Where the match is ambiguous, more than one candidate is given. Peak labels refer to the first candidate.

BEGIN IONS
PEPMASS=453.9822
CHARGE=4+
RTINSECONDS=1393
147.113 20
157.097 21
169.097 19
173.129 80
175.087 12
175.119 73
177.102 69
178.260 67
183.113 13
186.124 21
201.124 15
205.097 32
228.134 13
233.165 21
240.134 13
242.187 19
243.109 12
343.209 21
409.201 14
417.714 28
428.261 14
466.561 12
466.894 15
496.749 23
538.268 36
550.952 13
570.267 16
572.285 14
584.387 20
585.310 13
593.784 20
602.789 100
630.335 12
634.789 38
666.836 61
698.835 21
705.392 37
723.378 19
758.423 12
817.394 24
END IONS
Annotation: 157.097 b2 | 175.119 y1 | 409.201 y7-NH3++ | 417.714 y7++ | 496.749 y9++ | 538.268 y10-CH4SO++ | 570.267 y10++ | 602.789 y11-CH4SO++ | 634.789 y11++ | 666.836 y12-CH4SO++ | 698.835 y12++ | 817.394 y7-NH3
Proposed peptides:
  VGFLKEM(+15.99)GTPGYRGER	highly likely
Elemental formula: C79H125N23O24S; Precursor error: +0.5 ppm; Explained intensity: 41%; Bonds covered: 7 of 15; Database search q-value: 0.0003; Source protein: Ribosomal protein uL30-like (RPL7L1, Q6DKI1); Residues: 231-246; Taxon: Homo sapiens; Order taken from the database: V1-G2, F3-L4, G8-T9, P10-E15

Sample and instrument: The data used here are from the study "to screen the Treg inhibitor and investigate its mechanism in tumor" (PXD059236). The analysed material came from Homo sapiens. 293T-RUNX1-Clu-Myc cells pretreated with MG132 (5 µM, 1 h), then Lac for 6 h; anti-RUNX1 or IgG immunoprecipitation, SDS-PAGE with silver staining, gel strips cut into 2 mm slices, in-gel digestion; Orbitrap Fusion Lumos LC-MS/MS. Sample conditions: strain: HEK293T expressing RUNX1-Clu-Myc; genotype: overexpression of RUNX1-Clu-Myc; treatment: MG132 then Lanatoside C; dose: MG132 5 µM; time: MG132 1 h, then Lanatoside C 6 h. The proteins were cleaved with trypsin. Instrument: Orbitrap Fusion Lumos, HCD.